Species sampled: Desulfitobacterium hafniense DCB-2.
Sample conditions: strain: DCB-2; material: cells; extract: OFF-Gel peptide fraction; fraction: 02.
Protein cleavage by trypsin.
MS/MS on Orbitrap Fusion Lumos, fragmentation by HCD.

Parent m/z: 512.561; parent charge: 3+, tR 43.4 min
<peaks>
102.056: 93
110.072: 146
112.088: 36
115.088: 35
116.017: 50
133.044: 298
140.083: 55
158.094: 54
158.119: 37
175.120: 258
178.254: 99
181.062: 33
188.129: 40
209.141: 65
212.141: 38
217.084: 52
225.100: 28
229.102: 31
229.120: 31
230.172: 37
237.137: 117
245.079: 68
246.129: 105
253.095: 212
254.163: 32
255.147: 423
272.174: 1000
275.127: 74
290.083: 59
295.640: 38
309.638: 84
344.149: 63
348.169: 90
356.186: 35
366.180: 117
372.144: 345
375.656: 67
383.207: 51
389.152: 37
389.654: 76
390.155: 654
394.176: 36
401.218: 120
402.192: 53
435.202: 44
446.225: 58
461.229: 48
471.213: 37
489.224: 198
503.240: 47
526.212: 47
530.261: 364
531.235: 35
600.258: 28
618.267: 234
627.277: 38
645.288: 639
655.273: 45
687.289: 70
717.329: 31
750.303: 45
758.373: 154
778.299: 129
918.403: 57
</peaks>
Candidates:
1. DHHVEC[Carbamidomethyl]IDEEPR (secure)
Formula: C62H94N20O24S
Monoisotopic mass: 1534.6471 Da
Intensity explained: 86%
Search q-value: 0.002
Taxon: Desulfitobacterium hafniense
Residues whose order the peaks leave open: D1-H2
Peak annotations:
<peaks>
102.056: 93 <imm. E>
110.072: 146 <imm. H>
112.088: 36 <imm. R-17>
115.088: 35 <unassigned>
116.017: 50 <unassigned>
133.044: 298 <imm. C(cam)>
140.083: 55 <unassigned>
158.094: 54 <y(1)-17>
158.119: 37 <unassigned>
175.120: 258 <y(1)>
178.254: 99 <unassigned>
181.062: 33 <unassigned>
188.129: 40 <unassigned>
209.141: 65 <internal HV-28>
212.141: 38 <unassigned>
217.084: 52 <internal DE-28>
225.100: 28 <a(2)>
229.102: 31 <unassigned>
229.120: 31 <internal VE>
230.172: 37 <unassigned>
237.137: 117 <internal HV>
245.079: 68 <internal DE>
246.129: 105 <unassigned>
253.095: 212 <b(2)>
254.163: 32 <y(2)-18>
255.147: 423 <y(2)-17>
272.174: 1000 <y(2)>
275.127: 74 <internal HH>
290.083: 59 <internal EC[Carbamidomethyl]>
295.640: 38 <unassigned>
309.638: 84 <b(5)^2>
344.149: 63 <unassigned>
348.169: 90 <internal HVE-18>
356.186: 35 <unassigned>
366.180: 117 <internal HVE>
372.144: 345 <b(3)-18>
375.656: 67 <unassigned>
383.207: 51 <y(3)-18>
389.152: 37 <internal VEC[Carbamidomethyl]>
389.654: 76 <b(6)^2>
390.155: 654 <b(3)>
394.176: 36 <unassigned>
401.218: 120 <y(3)>
402.192: 53 <unassigned>
435.202: 44 <unassigned>
446.225: 58 <unassigned>
461.229: 48 <a(4)>
471.213: 37 <b(4)-18>
489.224: 198 <b(4)>
503.240: 47 <internal HHVE>
526.212: 47 <internal HVEC[Carbamidomethyl]>
530.261: 364 <y(4)>
531.235: 35 <unassigned>
600.258: 28 <b(5)-18>
618.267: 234 <b(5)>
627.277: 38 <y(5)-18>
645.288: 639 <y(5)>
655.273: 45 <unassigned>
687.289: 70 <unassigned>
717.329: 31 <unassigned>
750.303: 45 <a(6)>
758.373: 154 <y(6)>
778.299: 129 <b(6)>
918.403: 57 <y(7)>
</peaks>